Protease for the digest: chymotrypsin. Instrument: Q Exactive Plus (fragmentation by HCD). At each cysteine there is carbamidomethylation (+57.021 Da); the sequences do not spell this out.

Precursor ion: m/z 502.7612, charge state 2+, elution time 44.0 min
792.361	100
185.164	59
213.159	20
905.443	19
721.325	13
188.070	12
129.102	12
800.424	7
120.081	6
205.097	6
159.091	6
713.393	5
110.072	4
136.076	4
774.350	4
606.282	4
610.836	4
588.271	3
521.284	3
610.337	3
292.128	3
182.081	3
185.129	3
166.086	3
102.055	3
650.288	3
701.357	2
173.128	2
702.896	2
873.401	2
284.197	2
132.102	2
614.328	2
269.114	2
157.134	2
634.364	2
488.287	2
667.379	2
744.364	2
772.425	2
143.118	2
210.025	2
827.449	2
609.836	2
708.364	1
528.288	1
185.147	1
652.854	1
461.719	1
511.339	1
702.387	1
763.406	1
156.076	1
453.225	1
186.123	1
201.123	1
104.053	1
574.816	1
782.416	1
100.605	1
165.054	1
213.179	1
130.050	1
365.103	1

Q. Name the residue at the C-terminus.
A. W = tryptophan.

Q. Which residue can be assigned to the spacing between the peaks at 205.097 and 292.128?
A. Observed difference: 87.031. Matching residue: serine (S). Residue mass: 87.032.

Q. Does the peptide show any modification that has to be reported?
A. None.

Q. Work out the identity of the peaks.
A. 205.097 y1, 292.128 y2, 650.288 y5, 721.325 y6, 792.361 y7, 905.443 y8, 453.225 y8++, 213.159 b2, 284.197 b3, 511.339 b5, 713.393 b7, 800.424 b8, 774.350 y7-H2O, 782.416 b8-H2O, 185.164 a2, 772.425 a8, 157.134 internal LA-CO, 185.129 internal LA, 159.091 imm. W

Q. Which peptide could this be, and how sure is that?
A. VLAARSDSW
Est. probability: 0.99
Alternative assignments: -
Likely also present: VRNASSEEIQRAF, charge 3, m/z 502.93; its peaks: 166.086 y1, 521.284 y4, 528.288 b5, 634.364 y5, 744.364 b7, 763.406 y6, 873.401 b8